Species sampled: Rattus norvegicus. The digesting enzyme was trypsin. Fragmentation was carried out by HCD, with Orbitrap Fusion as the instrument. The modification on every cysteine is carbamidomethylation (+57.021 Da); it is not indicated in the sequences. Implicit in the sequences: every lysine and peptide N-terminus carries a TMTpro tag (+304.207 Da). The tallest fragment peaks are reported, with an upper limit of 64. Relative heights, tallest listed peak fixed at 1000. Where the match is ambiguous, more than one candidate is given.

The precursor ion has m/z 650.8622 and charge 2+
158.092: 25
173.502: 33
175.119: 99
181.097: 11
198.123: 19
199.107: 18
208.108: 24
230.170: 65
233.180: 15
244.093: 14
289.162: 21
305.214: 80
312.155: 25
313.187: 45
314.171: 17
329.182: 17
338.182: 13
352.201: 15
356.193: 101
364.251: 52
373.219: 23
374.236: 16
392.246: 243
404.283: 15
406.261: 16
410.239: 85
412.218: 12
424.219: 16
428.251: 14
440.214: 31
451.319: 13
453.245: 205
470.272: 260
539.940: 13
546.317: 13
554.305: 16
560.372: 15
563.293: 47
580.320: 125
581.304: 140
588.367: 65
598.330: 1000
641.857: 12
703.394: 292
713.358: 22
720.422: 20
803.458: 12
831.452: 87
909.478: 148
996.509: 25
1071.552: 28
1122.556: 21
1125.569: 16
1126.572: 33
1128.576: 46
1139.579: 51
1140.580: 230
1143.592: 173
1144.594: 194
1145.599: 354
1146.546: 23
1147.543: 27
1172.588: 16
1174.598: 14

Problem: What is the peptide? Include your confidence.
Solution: SPVDQPPTR
Match confidence: 0.99

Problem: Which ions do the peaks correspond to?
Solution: 158.09 [y(1)-NH3] | 175.12 [y(1)] | 181.10 [internal-PT-H2O] | 199.11 [internal-PT] | 244.09 [internal-DQ] | 305.21 [whole tag] | 312.16 [internal-PVD] | 356.19 [y(3)-NH3] | 364.25 [a(1)] | 373.22 [y(3)] | 392.25 [b(1)] | 424.22 [internal-QPPT] | 440.21 [internal-PVDQ] | 453.25 [y(4)-NH3] | 470.27 [y(4)] | 560.37 [a(3)] | 580.32 [y(5)-H2O] | 581.30 [y(5)-NH3] | 588.37 [b(3)] | 598.33 [y(5)] | 641.86 [p-H2O^2] | 703.39 [b(4)] | 713.36 [y(6)] | 803.46 [a(5)] | 831.45 [b(5)] | 909.48 [y(8)]

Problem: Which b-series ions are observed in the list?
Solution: b1, b3, b4 and b5.

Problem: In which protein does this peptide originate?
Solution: Myocardin related transcription factor B (Mrtfb, A0A8I6GJE3), residues 279 to 287.

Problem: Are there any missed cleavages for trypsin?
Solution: No, none.

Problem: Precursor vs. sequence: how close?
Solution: Calculated m/z 650.8627 implies an error of -0.7 ppm.